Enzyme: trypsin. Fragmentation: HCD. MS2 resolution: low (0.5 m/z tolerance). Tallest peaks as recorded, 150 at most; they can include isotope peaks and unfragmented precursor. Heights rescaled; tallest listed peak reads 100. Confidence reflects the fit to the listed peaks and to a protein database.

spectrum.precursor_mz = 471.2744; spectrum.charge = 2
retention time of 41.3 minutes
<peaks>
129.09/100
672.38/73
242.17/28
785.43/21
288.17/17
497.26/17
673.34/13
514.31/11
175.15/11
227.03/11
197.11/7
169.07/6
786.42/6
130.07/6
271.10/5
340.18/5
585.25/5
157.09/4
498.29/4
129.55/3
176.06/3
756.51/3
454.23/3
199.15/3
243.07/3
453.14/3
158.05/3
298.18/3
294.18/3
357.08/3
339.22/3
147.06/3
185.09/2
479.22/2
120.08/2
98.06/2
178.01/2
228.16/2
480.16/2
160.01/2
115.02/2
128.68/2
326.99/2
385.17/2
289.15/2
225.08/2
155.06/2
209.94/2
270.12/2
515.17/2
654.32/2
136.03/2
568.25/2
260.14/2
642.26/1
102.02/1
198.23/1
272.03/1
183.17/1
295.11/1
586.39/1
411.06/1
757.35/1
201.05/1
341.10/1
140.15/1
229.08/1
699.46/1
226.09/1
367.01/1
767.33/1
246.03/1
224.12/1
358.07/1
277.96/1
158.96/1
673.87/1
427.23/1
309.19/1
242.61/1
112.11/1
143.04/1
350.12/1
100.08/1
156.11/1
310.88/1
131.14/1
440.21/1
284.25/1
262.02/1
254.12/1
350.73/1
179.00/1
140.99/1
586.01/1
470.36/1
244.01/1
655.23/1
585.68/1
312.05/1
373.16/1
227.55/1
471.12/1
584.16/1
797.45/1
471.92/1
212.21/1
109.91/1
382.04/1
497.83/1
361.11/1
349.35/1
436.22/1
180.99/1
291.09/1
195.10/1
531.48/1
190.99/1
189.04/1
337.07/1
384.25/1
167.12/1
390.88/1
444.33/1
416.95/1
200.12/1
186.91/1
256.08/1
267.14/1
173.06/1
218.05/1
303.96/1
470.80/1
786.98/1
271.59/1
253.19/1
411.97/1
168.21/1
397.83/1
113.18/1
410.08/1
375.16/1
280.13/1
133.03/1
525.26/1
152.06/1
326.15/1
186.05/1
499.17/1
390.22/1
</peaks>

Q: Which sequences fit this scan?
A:
1. (+57.02)-VISAPELR (0.90)

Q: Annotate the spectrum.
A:
175.15 → y1 +R
288.17 → y2 +L
514.31 → y4 +PE
585.25 → y5 +A
672.38 → y6 +S
785.43 → y7 +I
357.08 → b3 +(+57.02)-VIS
271.10 → y2-NH3
339.22 → b3-H2O
129.09 → a1
242.17 → a2
497.26 → y4-NH3 or a5
515.17 → y4 iso1
673.34 → y6 iso1
786.42 → y7 iso1

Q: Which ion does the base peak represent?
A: m/z: 129.09 | Ion: a1 | Description: the first residue (V), charge 1+, minus CO

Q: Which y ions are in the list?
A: y1, y2, y4, y5, y6 and y7.